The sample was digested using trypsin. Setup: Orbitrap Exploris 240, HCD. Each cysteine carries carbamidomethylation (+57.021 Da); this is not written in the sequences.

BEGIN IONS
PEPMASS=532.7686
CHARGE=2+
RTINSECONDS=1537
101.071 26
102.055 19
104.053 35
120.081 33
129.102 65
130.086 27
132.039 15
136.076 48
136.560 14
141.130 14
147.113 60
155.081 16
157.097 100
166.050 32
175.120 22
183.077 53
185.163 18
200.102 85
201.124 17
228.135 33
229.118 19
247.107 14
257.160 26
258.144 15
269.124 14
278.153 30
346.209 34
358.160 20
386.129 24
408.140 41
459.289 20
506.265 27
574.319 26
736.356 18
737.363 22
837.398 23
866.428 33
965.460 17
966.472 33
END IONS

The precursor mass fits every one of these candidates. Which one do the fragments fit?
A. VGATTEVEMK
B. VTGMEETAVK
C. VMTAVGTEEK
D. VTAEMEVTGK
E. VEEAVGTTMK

A fits best. Matched fragment ions of the b and y series: 8 for A, 4 for B, 2 for C, 3 for D and 5 for E.

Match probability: 0.99
Interpreted peaks:
102.055 → imm(E)
104.053 → imm(M)
129.102 → a2
130.086 → y1-NH3
147.113 → y1
157.097 → b2
228.135 → b3
278.153 → y2
358.160 → internal-EVE
506.265 → y4
736.356 → y6
837.398 → y7
965.460 → y9